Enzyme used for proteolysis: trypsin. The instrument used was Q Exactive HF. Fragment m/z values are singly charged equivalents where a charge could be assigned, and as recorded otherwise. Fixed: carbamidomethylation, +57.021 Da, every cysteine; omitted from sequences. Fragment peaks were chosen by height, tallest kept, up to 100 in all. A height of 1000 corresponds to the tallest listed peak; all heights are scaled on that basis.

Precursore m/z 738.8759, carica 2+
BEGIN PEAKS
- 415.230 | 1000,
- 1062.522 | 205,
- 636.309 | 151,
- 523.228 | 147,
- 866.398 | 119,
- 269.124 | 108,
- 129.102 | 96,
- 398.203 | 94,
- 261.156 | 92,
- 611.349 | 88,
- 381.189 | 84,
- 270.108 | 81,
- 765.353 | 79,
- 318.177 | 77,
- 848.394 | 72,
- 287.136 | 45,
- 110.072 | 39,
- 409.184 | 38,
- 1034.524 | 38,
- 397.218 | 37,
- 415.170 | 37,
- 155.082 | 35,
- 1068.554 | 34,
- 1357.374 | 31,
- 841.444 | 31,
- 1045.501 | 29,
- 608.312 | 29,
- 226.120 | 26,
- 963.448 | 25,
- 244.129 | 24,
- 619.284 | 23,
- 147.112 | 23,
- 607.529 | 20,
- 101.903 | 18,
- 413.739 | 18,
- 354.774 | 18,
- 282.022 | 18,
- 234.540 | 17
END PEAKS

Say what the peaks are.
147.112 [y1 +K], 261.156 [y2 +N], 318.177 [y3 +G], 415.230 [y4 +P], 611.349 [y6 +PV], 841.444 [y8 +ET], 1068.554 [y10 +NI], 409.184 [b4], 523.228 [b5 +N], 636.309 [b6 +I], 765.353 [b7 +E], 866.398 [b8 +T], 963.448 [b9 +P], 1062.522 [b10 +V], 397.218 [y4-18], 398.203 [y4-17], 619.284 [b6-17], 848.394 [b8-18], 1045.501 [b10-17], 129.102 [a2], 244.129 [a3], 381.189 [a4], 608.312 [a6], 1034.524 [a10], 155.082 [internal PG], 269.124 [internal PGN], 110.072 [imm. H]

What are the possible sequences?
VGDHNIETPVPGNK 0.99

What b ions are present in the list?
b4, b5, b6, b7, b8, b9 and b10.

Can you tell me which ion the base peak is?
That's y4 at m/z 415.230, in other words the last 4 residues (PGNK), charge 1+.

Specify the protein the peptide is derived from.
Velvet domain-containing protein (VDGE_30472, A0A444RU40), residues 85 to 98.

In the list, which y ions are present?
y1, y2, y3, y4, y6, y8 and y10.